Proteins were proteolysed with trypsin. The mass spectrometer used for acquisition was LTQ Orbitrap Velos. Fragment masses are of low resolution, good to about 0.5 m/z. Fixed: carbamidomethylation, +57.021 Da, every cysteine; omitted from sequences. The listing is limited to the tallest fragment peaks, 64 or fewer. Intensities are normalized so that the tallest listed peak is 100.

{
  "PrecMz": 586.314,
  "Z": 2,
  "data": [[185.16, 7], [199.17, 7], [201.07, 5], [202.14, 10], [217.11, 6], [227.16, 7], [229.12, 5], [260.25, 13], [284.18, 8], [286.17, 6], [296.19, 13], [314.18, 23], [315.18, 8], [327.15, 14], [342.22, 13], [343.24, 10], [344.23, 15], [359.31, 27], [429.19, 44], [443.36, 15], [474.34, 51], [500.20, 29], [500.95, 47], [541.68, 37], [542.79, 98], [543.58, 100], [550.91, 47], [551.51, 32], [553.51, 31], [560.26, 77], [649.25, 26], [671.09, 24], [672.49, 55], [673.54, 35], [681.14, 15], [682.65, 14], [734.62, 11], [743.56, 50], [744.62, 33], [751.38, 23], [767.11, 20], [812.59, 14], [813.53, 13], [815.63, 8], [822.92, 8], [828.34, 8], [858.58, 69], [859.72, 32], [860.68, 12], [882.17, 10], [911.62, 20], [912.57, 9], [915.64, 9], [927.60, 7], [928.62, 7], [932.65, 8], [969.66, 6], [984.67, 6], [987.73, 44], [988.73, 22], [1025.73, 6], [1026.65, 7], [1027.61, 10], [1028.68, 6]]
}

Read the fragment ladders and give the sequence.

The precursor has m/z 586.314 and charge 2+, which gives a neutral mass of 1170.613 Da.

y ions, from the C-terminus, starting at water plus a proton (19.018):
y2 260.25: +241.23 = a mass that would fit K/Q + L/I
y3 359.31: +99.06 = V
y4 474.34: +115.03 = D
y6 672.49: +198.15 = a mass that would fit P + T, or V + V
y7 743.56: +71.07 = A
y8 858.58: +115.02 = D
y9 987.73: +129.15 = E
Going from the last y ion to the whole peptide (MH+): 183.89 = a mass that would fit A + L/I, or P + S

From the N-terminus, the b series, with one proton (1.007) as its origin:
b2 185.16: +184.15 = a mass that would fit A + L/I, or P + S
b3 314.18: +129.02 = E
b4 429.19: +115.01 = D
b5 500.20: +71.01 = A
b? 1025.73: +525.53 = residues not identified by this step
From the last b ion up to MH+ less water: 127.88 = K/Q

From b 1025.73, y 260.25 and the neutral mass: 113.35 = L/I

From these steps alone: [184.15]EDA[198.15]DVL(K/Q). Read L as L or I.

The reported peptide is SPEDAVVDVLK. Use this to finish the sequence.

184.15 = SP (calculated 184.085)
198.15 = VV (calculated 198.137)
Total: 1170.613 Da calculated, 1170.613 Da from the precursor.

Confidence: very high
Peaks accounted for: b2 (185.16), y2 (260.25), a3 (286.17), b3-H2O (296.19), b3 (314.18), y3-NH3 (342.22), y3 (359.31), b4 (429.19), y4 (474.34), b5 (500.20), y10++ (542.79), y6 (672.49), y7 (743.56), y8 (858.58), y8 isotope (859.72), y9-H2O (969.66), y9 (987.73), y9 isotope (988.73), b10 (1025.73)